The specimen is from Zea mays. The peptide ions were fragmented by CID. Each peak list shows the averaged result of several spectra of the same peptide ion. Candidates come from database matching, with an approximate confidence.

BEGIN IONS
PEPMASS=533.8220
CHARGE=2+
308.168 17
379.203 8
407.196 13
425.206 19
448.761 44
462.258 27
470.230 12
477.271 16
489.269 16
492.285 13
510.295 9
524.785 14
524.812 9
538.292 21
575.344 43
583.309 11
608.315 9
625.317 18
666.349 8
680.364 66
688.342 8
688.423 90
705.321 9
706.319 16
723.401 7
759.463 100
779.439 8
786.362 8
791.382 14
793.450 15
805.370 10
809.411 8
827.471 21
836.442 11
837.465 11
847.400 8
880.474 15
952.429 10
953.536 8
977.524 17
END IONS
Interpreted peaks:
m/z 759.46: y7
m/z 688.42: y6
m/z 448.76: y8++
m/z 575.34: y5
m/z 462.26: y4
m/z 308.17: b3
m/z 477.27: y9++
m/z 492.29: b5
m/z 524.81: p-H2O++
m/z 379.20: b4
m/z 953.54: y9
m/z 779.44: b8
Call: LGHALISSLR (99%)
Intensity explained: 49%
Cleavages seen: 7 of 9